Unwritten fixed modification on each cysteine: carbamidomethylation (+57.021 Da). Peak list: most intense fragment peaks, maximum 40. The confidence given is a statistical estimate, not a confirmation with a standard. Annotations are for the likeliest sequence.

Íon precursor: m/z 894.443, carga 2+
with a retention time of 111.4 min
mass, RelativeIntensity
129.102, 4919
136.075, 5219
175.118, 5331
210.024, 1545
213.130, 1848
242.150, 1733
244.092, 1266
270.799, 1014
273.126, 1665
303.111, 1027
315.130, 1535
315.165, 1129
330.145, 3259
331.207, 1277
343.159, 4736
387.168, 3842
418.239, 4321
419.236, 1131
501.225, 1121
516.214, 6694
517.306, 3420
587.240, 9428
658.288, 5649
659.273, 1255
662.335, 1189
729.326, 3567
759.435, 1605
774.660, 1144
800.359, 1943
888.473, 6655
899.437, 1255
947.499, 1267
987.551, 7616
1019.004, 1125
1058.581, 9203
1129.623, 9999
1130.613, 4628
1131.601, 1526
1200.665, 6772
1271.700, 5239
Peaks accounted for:
* 175.118 = y1
* 242.150 = int. AAV
* 244.092 = int. GGE
* 315.130 = int. GGEA
* 331.207 = y3
* 343.159 = int. VGGE
* 418.239 = y4
* 517.306 = y5
* 659.273 = b7
* 759.435 = y7
* 888.473 = y8
* 987.551 = y9
* 1058.581 = y10
* 1129.623 = y11
* 1200.665 = y12
* 1271.700 = y13
Sequence: [Carbamyl]-MVGGEAAAAVEELVSGVR 0.90
Modifications: carbamylation on the N-terminus; Explained intensity: 52%; Protein: CDKN2AIP N-terminal-like protein (CDKN2AIPNL, Q96HQ2); Residues whose order the peaks leave open: M1-E5, E12-L13, G16-V17

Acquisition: The sample derives from Homo sapiens. Sample conditions: material: lung tissue; clinical group: lung adenocarcinoma tumor; method: nanoLC-MS/MS, Q Exactive Plus, data-dependent, label-free. Proteins were subjected to digestion with trypsin. The data were collected using HCD fragmentation.